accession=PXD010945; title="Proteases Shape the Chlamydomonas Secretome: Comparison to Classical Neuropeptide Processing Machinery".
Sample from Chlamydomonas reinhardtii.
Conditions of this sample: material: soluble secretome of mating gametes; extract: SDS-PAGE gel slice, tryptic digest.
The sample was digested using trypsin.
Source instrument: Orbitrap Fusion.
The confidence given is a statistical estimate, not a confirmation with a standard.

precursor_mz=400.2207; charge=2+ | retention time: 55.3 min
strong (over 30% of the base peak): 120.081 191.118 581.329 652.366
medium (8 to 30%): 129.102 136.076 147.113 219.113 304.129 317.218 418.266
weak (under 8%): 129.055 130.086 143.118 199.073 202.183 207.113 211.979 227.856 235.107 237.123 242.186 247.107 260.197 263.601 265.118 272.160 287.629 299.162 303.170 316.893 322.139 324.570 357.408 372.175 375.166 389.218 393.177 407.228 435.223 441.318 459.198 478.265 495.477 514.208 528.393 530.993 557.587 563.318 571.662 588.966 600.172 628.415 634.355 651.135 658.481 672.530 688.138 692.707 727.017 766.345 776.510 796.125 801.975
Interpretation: FAYTGLK
Confidence: 99%
Modifications: none | Formula: C39H58N8O10 | Error: -0.9 ppm | Intensity explained: 82% | Cleavages seen: 6 of 6 | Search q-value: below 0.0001 | Source protein: YchJ-like middle NTF2-like domain-containing protein (CHLRE_16g683081v5, A0A2K3CU22) | Location: 81-87 | Species: Chlamydomonas reinhardtii | Measured neutral mass: 798.427 Da | Order not fixed by the main ion series: none
Explained peaks: y1 147.113, y2 260.197, y3 317.218, y4 418.266, y5 581.329, y6 652.366, b2 219.113, y1-H2O 129.102, y1-NH3 130.086, y2-H2O 242.186, y5-H2O 563.318, y6-H2O 634.355, a2 191.118, AY-CO internal 207.113, AY internal 235.107, YT-CO internal 237.123, YT-H2O internal 247.107, YT internal 265.118, TGL internal 272.160, YTG-H2O internal 304.129, YTG internal 322.139, AYTG internal 393.177, YTGL internal 435.223, immonium F 120.081, immonium Y 136.076